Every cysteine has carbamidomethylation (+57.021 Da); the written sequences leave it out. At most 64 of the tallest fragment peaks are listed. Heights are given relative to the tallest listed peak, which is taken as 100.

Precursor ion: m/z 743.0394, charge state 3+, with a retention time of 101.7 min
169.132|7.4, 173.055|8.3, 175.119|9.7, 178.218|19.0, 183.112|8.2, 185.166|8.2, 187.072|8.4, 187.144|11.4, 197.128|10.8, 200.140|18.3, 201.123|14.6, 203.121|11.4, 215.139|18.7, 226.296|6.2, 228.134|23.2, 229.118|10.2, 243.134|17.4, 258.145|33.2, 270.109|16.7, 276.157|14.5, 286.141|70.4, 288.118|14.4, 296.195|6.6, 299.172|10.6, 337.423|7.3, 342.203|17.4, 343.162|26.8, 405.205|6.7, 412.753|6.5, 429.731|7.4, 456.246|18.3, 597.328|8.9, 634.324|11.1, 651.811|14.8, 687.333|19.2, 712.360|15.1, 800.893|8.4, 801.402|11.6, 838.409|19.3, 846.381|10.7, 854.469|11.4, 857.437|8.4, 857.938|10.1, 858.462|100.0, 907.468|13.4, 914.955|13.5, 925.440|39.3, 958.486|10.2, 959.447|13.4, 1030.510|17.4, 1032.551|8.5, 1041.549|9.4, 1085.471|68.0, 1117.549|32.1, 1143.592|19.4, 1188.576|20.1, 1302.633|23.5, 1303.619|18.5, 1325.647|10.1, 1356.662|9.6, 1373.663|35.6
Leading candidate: DGLLDLNIANAGSDPKDLEEK (99%)
PTMs: none
Formula: C94H155N25O37
Monoisotopic mass: 2226.1016 Da
Error: -2.3 ppm
Explained intensity: 48%
Bonds covered: 12 of 20
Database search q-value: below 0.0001
Source protein: Cyclic nucleotide-gated channel alpha-1 (CNGA1, P29973)
Location: 602-622
Organism: Homo sapiens
Precursor neutral mass: 2226.096 Da
Fragment assignments: 276.16 y2, 405.21 y3, 858.46 y7, 429.73 y7++, 1117.55 y10, 1188.58 y11, 1302.63 y12, 651.81 y12++, 1373.66 y13, 687.33 y13++, 800.89 y15++, 857.44 y16++, 914.96 y17++, 173.06 b2, 286.14 b3, 854.47 b8, 258.15 a3, 299.17 internal NIA, 342.20 internal LLD, 343.16 internal DLN, 456.25 internal LDLN, 801.40 y15++ iso1, 857.94 y16++ iso1
Probable co-eluting peptide: GETLCSGFCLWR, charge 2, m/z 743.33; its peaks: 175.12 y1, 187.07 b2, 288.12 b3, 838.41 y6, 925.44 y7, 1085.47 y8

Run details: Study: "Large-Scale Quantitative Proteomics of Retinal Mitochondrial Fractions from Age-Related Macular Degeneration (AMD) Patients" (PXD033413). The sample was taken from Homo sapiens. The sample: material: retinal pigment epithelium, organelle-enriched fraction; clinical group: early AMD (Minnesota Grading System stage 2). Protein digestion was performed with trypsin. Instrument used: Orbitrap Fusion Lumos.